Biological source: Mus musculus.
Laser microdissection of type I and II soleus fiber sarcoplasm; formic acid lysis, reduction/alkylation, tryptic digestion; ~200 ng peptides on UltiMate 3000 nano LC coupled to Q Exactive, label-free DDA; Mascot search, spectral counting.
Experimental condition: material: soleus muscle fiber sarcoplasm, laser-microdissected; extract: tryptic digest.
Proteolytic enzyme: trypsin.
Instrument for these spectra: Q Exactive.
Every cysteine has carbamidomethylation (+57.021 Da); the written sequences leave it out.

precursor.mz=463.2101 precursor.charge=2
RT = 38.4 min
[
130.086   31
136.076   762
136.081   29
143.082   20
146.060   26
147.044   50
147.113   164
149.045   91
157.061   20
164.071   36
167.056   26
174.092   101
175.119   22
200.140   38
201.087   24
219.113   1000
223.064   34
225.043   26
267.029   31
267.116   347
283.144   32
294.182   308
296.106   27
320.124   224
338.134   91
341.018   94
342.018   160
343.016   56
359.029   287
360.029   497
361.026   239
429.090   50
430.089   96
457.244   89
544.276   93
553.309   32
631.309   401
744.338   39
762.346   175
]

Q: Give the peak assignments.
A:
130.086: y1-NH3
136.076: immonium Y
147.113: y1
267.116: a2
294.182: y2
320.124: int SSY-H2O
338.134: int SSY
457.244: y3
544.276: y4
631.309: y5
744.338: y6-H2O
762.346: y6

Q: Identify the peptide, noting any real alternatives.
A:
  YMSSYFK, secure, 99%

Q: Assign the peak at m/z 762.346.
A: m/z 762.346 is y6: the last 6 residues (MSSYFK), charge 1+.

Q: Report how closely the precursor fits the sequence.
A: +0.5 ppm, based on a calculated m/z of 463.2098.

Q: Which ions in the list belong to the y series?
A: y1, y2, y3, y4, y5 and y6.